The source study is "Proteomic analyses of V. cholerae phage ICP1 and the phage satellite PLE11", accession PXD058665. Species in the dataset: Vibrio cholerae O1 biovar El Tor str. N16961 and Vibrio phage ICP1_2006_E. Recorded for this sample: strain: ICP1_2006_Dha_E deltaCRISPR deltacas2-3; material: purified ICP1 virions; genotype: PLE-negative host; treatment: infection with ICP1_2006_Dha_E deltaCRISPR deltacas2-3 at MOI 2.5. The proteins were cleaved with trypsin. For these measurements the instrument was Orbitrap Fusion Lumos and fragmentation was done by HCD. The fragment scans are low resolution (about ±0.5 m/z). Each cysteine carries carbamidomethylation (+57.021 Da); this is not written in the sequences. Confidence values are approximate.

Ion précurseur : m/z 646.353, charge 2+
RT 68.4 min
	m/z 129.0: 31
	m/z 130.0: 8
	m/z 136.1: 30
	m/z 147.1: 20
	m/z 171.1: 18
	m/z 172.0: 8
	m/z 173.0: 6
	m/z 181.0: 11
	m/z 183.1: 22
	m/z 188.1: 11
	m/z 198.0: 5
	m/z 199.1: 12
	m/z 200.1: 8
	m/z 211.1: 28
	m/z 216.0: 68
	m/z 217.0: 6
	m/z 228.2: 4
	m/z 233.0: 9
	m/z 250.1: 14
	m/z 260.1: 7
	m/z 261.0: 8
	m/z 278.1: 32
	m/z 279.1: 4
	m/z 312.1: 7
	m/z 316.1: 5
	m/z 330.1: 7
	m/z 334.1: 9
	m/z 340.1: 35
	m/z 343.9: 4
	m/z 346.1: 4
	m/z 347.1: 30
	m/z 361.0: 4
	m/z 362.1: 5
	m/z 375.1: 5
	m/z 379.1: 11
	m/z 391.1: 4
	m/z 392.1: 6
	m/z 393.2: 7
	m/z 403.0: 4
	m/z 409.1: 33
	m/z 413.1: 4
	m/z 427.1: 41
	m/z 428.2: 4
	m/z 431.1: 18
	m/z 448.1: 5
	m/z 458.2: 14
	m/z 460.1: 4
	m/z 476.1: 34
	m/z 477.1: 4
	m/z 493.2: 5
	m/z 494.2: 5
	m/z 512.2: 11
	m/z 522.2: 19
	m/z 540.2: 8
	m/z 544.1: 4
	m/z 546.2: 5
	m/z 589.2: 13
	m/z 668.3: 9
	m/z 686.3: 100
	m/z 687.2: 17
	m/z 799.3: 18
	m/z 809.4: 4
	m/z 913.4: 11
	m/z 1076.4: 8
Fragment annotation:
147.1 → y1 +K
260.1 → y2 +I
347.1 → y3 +S
589.2 → y5 +LE
686.3 → y6 +P
913.4 → y8 +NI
1076.4 → y9 +Y
216.0 → b2 +TN
379.1 → b3 +Y
493.2 → b4 +N
129.0 → y1-H2O
330.1 → y3-NH3
458.2 → y4-H2O
668.3 → y6-H2O
198.0 → b2-H2O
199.1 → b2-NH3
361.0 → b3-H2O
362.1 → b3-NH3
188.1 → a2
476.1 → y4 or b4-NH3
799.3 → y7 or b7-NH3
136.1 → imm Y
687.2 → y6 13C
Best candidate: TNYNIPLESIK
How sure: 0.99
Bond coverage: 8 of 10
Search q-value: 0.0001
Protein match: Uncharacterized protein ORF76 (ORF76, F1D198)
Measured neutral mass: 1290.691 Da